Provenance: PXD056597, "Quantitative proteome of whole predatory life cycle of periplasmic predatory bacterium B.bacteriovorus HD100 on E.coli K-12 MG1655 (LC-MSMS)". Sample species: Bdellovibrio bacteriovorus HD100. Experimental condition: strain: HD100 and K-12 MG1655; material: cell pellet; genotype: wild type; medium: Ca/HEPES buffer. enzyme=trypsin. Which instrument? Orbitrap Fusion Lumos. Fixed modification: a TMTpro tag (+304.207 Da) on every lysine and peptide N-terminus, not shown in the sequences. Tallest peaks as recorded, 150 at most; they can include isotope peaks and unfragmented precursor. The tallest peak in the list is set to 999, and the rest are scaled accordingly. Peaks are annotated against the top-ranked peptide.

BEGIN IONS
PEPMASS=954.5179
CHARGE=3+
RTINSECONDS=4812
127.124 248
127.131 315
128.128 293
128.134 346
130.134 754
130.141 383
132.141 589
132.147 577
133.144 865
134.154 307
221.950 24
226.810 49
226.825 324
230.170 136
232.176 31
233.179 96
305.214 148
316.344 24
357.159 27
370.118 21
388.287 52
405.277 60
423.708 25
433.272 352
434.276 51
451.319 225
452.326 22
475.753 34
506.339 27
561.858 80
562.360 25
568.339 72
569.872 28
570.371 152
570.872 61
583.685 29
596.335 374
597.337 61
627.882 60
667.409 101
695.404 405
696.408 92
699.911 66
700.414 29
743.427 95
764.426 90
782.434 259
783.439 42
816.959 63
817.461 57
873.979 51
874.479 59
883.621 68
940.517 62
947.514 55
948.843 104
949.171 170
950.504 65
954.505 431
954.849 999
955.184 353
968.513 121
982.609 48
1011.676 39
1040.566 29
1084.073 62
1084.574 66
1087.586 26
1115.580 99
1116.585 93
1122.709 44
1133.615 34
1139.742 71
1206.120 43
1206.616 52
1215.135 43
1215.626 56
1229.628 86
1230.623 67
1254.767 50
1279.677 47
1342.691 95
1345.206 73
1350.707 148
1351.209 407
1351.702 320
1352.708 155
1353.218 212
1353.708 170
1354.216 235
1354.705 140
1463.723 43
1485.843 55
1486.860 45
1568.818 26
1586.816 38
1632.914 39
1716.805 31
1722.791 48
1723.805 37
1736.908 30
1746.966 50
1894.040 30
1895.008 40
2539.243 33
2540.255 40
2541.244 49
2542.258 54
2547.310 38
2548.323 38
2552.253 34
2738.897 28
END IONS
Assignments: y1 +K = 451.319; y2 +K = 883.621; y3 +Q = 1011.676; y3(2+) = 506.339; y4 +Q = 1139.742; y4(2+) = 570.371; y5 +D = 1254.767; y5(2+) = 627.882; y7(2+) +GS = 699.911; y8 +S = 1485.843; y8(2+) = 743.427; y9 +F = 1632.914; y9(2+) = 816.959; y10 +N = 1746.966; y10(2+) = 873.979; y11 +F = 1894.040; y11(2+) = 947.514; y12(2+) +W = 1040.566; y13(2+) +S = 1084.073; y14(2+) +V = 1133.615; y15(2+) +Y = 1215.135; b1 +Q = 433.272; b2 +Y = 596.335; b3 +V = 695.404; b4 +S = 782.434; b5 +W = 968.513; b6 +F = 1115.580; b7 +N = 1229.628; b9 +FS = 1463.723; b12 +GSD = 1722.791; b15(2+) +QQK = 1206.120; y4-NH3 = 1122.709; y4-NH3(2+) = 561.858; b4-H2O = 764.426; b5-H2O = 950.504; a1 = 405.277; a2 = 568.339; a3 = 667.409; a5 = 940.517; a6 = 1087.586; precursor-NH3(3+) = 948.843; whole tag = 305.214; reporter ion = 127.124; reporter ion = 127.131; reporter ion = 128.128; reporter ion = 128.134; reporter ion = 130.134; reporter ion = 130.141; reporter ion = 132.141; reporter ion = 132.147; reporter ion = 133.144; reporter ion = 134.154; b1 isotope = 434.276; y1 isotope = 452.326; y4-NH3(2+) isotope = 562.360; y4(2+) isotope = 570.872; b2 isotope = 597.337; b3 isotope = 696.408; y7(2+) isotope = 700.414; b4 isotope = 783.439; y9(2+) isotope = 817.461; y10(2+) isotope = 874.479; precursor-NH3(3+) isotope = 949.171; y13(2+) isotope = 1084.574; b6 isotope = 1116.585; b15(2+) isotope = 1206.616; y15(2+) isotope = 1215.626; b7 isotope = 1230.623; b12 isotope = 1723.805
Best hit: QYVSWFNFSGSDQQKK
Match confidence: 99%
Mods: only the fixed ones
Elemental formula: C113[13C]21H200N26[15N]6O36
Theoretical neutral mass: 2860.5330 Da
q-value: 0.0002
Observed mass: 2860.532 Da
Residues whose order the peaks leave open: G10-S11